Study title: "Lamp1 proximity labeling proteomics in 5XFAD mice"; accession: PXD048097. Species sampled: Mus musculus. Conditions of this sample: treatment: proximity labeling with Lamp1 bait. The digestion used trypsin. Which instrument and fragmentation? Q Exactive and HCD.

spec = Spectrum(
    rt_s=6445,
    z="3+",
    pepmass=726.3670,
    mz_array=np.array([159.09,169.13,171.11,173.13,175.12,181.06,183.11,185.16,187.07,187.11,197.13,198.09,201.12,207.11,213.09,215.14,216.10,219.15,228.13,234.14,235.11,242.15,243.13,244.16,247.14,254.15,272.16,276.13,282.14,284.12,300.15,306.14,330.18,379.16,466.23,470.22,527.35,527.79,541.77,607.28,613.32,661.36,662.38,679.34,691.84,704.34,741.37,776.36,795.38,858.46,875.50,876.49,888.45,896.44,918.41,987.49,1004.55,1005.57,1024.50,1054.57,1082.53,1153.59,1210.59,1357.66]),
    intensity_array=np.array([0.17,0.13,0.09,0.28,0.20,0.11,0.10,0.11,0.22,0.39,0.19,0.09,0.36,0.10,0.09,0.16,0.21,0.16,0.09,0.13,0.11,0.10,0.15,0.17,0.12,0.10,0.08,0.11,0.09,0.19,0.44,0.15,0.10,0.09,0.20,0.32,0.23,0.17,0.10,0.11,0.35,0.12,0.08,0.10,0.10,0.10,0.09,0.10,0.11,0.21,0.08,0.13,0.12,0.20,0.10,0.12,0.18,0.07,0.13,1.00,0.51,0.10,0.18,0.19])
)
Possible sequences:
* LSSQYAAVFGAPGHALHPGEPA	probable, 90%
Modified residues: none
Elemental formula: C99H145N27O29
Theoretical neutral mass: 2176.0702 Da
Error: +4.1 ppm
Share of listed intensity explained: 34%
Source protein: Microtubule-associated protein 1A (Map1a, Q9QYR6)
Observed mass: 2176.079 Da
Peptide ends: one end was not made by the enzyme
Order taken from the database: L1-S2, S3-V8, P12-L16, P18-E20, P21-A22
Peaks accounted for: 187.11 = y2, 470.22 = y5, 607.28 = y6, 1082.53 = y11, 541.77 = y11 2+, 1210.59 = y13, 1357.66 = y14, 679.34 = y14 2+, 201.12 = b2, 1024.50 = b10, 183.11 = b2-H2O, 173.13 = a2, 242.15 = int. AAV, 276.13 = int. FGA, 284.12 = int. PGE, 306.14 = int. YAA, 379.16 = int. SQY, 613.32 = int. PGHALH